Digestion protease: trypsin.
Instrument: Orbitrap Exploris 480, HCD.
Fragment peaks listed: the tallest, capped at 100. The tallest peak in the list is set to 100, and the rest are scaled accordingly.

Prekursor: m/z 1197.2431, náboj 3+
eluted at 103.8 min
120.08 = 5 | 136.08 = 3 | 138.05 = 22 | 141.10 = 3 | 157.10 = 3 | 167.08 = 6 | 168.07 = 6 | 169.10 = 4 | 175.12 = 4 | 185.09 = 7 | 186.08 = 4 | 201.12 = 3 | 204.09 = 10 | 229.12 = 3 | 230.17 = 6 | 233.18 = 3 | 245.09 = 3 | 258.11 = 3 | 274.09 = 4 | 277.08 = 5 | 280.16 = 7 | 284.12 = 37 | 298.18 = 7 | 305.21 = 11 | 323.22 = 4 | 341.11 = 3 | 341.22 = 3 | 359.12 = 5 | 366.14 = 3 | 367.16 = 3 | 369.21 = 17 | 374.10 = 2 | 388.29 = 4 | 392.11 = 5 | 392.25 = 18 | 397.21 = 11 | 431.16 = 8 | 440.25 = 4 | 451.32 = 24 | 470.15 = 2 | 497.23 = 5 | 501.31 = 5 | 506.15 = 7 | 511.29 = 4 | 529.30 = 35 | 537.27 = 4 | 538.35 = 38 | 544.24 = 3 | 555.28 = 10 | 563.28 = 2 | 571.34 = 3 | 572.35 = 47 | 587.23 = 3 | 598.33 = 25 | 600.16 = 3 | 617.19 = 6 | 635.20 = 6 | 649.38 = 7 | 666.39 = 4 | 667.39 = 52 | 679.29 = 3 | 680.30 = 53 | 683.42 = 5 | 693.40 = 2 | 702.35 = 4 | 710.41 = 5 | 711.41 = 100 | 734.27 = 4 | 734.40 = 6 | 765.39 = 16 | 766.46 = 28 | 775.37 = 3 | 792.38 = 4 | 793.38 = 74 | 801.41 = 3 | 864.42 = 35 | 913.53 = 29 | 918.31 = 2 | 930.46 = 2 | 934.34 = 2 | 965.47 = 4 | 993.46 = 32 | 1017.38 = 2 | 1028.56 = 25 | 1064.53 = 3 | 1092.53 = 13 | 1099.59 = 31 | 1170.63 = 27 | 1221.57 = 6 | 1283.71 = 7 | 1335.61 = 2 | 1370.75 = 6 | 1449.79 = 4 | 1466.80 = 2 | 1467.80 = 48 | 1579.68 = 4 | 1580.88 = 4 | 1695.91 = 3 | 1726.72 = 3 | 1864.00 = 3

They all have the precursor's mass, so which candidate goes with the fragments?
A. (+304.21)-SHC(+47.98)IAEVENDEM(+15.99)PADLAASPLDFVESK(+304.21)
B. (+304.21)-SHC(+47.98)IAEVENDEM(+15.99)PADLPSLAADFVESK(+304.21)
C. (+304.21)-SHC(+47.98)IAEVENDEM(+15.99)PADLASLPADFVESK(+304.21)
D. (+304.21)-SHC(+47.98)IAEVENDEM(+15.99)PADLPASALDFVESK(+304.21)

(+304.21)-SHC(+47.98)IAEVENDEM(+15.99)PADLPSLAADFVESK(+304.21), listed as B.

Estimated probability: 0.90
Interpreted peaks: 120.08: imm. F, 141.10: internal PA-CO, 157.10: internal PS-CO, 167.08: internal PS-H2O, 169.10: internal PA, 185.09: internal PS, 201.12: internal SL, 229.12: internal EV, 245.09: internal M(+15.99)P, 258.11: internal AAD, 277.08: internal EM(+15.99), 280.16: internal LPS-H2O, 284.12: internal PAD, 298.18: internal LPS, 305.21: whole tag, 341.11: internal END-H2O, 359.12: internal END, 369.21: internal PSLA, 374.10: internal DEM(+15.99)-H2O, 392.11: internal DEM(+15.99), 392.25: b1, 397.21: internal PADL, 431.16: internal M(+15.99)PAD, 440.25: internal PSLAA, 451.32: y1, 497.23: b6²⁺, 501.31: a2, 506.15: internal NDEM(+15.99), 511.29: b2-H2O, 529.30: b2, 538.35: y2, 555.28: internal PSLAAD, 649.38: y3-H2O, 667.39: y3, 680.30: b3, 734.40: y11²⁺, 765.39: a4, 766.46: y4, 775.37: b4-H2O, 793.38: b4, 864.42: b5, 913.53: y5, 965.47: a6, 993.46: b6, 1028.56: y6, 1064.53: a7, 1092.53: b7, 1099.59: y7, 1170.63: y8, 1221.57: b8, 1283.71: y9, 1335.61: b9, 1370.75: y10, 1449.79: y11-H2O, 1467.80: y11, 1579.68: b11, 1580.88: y12, 1695.91: y13, 1726.72: b12, 1864.00: y15